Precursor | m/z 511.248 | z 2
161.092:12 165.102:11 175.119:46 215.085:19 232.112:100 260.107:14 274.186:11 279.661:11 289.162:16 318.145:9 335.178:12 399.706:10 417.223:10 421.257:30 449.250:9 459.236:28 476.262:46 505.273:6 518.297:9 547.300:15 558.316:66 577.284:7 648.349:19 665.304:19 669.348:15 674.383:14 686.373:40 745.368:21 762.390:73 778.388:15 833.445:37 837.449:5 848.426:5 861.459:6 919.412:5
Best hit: C(cam)VNTAPGFR - 99%
Formula: C43H68N14O13S
Theoretical neutral mass: 1020.4811 Da
Explained intensity: 48%
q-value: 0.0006
Order taken from the database: P6-F8
Identified fragments: 175.12 y1 | 232.11 a2 | 260.11 b2 | 459.24 y4-NH3 | 476.26 y4 | 547.30 y5 | 648.35 y6 | 745.37 y7-NH3 | 762.39 y7 | 861.46 y8

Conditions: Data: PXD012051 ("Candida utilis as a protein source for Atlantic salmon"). The analysed material came from Salmo salar. Experimental condition: material: blood plasma. The peptides come from proteins digested with trypsin. Spectrometer: Q Exactive.